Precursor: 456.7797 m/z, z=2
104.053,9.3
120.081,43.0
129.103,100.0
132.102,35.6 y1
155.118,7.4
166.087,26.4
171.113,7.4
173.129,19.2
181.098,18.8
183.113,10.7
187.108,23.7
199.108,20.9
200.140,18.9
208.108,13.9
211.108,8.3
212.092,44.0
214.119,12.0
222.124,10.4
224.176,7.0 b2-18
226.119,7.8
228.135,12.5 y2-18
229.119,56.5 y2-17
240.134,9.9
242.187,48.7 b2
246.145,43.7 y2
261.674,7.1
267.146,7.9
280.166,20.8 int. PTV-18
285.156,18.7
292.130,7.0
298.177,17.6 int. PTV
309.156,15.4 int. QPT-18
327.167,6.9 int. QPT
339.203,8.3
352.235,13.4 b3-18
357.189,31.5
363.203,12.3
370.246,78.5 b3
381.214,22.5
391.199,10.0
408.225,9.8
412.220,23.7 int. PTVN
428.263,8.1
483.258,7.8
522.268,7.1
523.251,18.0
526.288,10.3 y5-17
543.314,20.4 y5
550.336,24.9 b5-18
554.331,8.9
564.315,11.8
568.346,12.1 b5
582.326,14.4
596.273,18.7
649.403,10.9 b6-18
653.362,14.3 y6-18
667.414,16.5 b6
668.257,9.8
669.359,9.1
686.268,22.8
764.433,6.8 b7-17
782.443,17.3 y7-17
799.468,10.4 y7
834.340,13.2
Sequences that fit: {"LKQPTVNL": "very high, 99%"}
Formula: C41H73N11O12; Matched intensity: 43%; Backbone bonds with an ion: 6 of 7; Organism: Caenorhabditis elegans

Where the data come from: The sample was obtained from Caenorhabditis elegans. The sample: strain: syp-4::ha(ie29); gfp::cosa-1(meIs8); genotype: HA-tagged SYP-4, GFP-tagged COSA-1; material: meiotic nuclei from germline; time: young adult (48 hours after L1); medium: peptone-enriched nematode growth medium with E. coli OP50; treatment: bait: anti-HA antibody (SYP-4::HA); extract: anti-HA immunoprecipitation, in-gel digestion. Protein cleavage by chymotrypsin.